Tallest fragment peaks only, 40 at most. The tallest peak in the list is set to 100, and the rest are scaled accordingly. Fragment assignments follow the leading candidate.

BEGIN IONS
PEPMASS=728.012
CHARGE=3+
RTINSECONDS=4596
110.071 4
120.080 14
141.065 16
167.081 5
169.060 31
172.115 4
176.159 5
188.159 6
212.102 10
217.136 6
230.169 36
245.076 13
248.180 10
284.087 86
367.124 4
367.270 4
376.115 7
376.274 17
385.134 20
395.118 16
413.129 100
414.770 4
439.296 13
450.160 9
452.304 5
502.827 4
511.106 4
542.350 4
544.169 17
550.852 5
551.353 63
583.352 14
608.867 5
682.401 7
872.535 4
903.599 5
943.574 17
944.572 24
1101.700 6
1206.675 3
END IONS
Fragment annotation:
376.27 → y1
367.27 → y2^2
583.35 → y6^2
511.11 → b4
903.60 → y4-CH4SO
1101.70 → y6-CH4SO
551.35 → y6-CH4SO^2
169.06 → b2-H3PO4
284.09 → b3-H3PO4
413.13 → b4-H3PO4
544.17 → b5-H3PO4
245.08 → int DE
376.12 → int DEM
120.08 → immonium F
230.17 → whole tag
Leading candidate: (+42.01)-S(+79.97)GDEMIFDPTM(+15.99)SK(+229.16)K(+229.16), probability 99%
Calculated monoisotopic mass: 2181.0141 Da | Bonds covered: 4 of 13 | Protein's organism: Homo sapiens | Order taken from the database: S1-E4, M5-D8, P9-S12

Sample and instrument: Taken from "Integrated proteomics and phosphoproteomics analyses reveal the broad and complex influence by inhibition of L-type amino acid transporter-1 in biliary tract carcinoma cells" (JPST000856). The sample analysed here came from Homo sapiens. Conditions of this sample: strain: KKU-100; material: biliary tract cancer cells; extract: IMAC phosphopeptide enrichment. Proteins were digested with trypsin. Measured on Q Exactive.